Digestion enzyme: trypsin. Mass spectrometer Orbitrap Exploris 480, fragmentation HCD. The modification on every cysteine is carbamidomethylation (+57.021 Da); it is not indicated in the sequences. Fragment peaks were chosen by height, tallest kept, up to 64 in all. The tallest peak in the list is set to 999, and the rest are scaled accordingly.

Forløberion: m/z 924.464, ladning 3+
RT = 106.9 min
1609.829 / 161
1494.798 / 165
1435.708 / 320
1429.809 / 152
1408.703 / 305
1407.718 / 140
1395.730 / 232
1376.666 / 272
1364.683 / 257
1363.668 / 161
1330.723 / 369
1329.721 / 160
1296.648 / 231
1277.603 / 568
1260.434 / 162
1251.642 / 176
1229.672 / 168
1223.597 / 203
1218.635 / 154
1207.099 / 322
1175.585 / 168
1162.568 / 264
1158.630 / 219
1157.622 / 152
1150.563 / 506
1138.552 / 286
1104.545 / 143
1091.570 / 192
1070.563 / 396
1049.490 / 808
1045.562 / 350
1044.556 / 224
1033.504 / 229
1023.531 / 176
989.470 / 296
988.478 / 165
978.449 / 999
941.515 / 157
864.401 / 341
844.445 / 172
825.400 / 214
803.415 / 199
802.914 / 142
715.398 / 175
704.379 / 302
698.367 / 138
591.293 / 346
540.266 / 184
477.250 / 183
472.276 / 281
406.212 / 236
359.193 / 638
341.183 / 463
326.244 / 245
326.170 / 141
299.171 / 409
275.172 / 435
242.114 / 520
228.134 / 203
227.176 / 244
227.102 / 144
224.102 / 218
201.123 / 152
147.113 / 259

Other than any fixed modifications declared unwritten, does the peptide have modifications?
No, there is none to report.

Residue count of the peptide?
The peptide is 27 residues long.

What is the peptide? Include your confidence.
1) GTTVIGNAAREPEVVDLANCLNAMGAK, 0.99

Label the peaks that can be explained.
* 147.113 = y1
* 201.123 = y2-NH3
* 227.102 = internal-EP
* 228.134 = internal-LN
* 242.114 = b3-H2O
* 275.172 = y3
* 299.171 = internal-LAN
* 326.170 = internal-PEV
* 341.183 = b4-H2O
* 359.193 = b4
* 406.212 = y4
* 472.276 = b5
* 477.250 = y5
* 540.266 = internal-PEVVD
* 591.293 = y6
* 698.367 = b14^2
* 704.379 = y7
* 864.401 = y8
* 941.515 = b10
* 978.449 = y9
* 1049.490 = y10
* 1070.563 = b11
* 1150.563 = y22^2
* 1162.568 = y11
* 1207.099 = y23^2
* 1277.603 = y12
* 1296.648 = b13
* 1376.666 = y13
* 1395.730 = b14
* 1494.798 = b15
* 1609.829 = b16
Likely also present: AAGAFVTAITVEPESALAK/2 at m/z 923.50, with y7 715.398, y8 844.445, y10 1044.556, y13 1329.721